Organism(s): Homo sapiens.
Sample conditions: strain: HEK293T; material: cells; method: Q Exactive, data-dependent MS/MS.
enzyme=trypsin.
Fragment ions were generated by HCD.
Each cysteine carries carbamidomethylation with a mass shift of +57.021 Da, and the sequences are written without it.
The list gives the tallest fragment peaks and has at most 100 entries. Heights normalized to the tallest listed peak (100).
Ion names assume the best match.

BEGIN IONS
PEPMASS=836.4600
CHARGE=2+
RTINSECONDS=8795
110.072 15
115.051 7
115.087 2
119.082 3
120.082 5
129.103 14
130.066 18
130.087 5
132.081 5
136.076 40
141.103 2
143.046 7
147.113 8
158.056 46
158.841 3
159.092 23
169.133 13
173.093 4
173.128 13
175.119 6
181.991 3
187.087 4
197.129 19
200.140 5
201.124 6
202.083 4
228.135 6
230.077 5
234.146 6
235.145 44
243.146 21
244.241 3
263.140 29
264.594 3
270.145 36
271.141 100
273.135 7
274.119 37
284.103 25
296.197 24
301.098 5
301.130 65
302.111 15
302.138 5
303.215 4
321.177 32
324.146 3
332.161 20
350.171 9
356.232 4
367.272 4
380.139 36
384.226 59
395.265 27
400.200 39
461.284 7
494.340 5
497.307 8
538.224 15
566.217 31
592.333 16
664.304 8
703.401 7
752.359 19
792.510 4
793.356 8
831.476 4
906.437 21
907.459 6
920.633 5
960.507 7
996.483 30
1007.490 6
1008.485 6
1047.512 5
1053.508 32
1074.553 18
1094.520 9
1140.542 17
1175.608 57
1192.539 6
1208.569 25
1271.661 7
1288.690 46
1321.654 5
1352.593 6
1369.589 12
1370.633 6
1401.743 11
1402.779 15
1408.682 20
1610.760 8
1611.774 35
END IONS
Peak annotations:
y1 +K: 147.113
y2 +R: 303.215
y4 +SA: 461.284
y6 +LE: 703.401
y7 +Q: 831.476
y8 +E: 960.507
y9 +N: 1074.553
y10 +T: 1175.608
y11 +L: 1288.690
b1 +(carb)-N: 158.056
b2 +I: 271.141
b3 +L: 384.226
b4 +L: 497.307
y1-H2O: 129.103
y1-NH3: 130.087
y11-NH3: 1271.661
a2: 243.146
a3: 356.232
Best candidate: (carb)-NILLTNEQLESARK (very high)
Calculated monoisotopic mass: 1670.8951 Da
Precursor mass error: +6.2 ppm
Bonds covered: 11 of 13
Neutral mass: 1670.905 Da
Residues whose order the peaks leave open: L9-E10, S11-A12
Probably mixed in: DWDNSGPFCGTISSK (2+, m/z 835.86): y2 234.146, y3 321.177, y6 592.333, y7 752.359, y9 996.483, y10 1053.508, y11 1140.542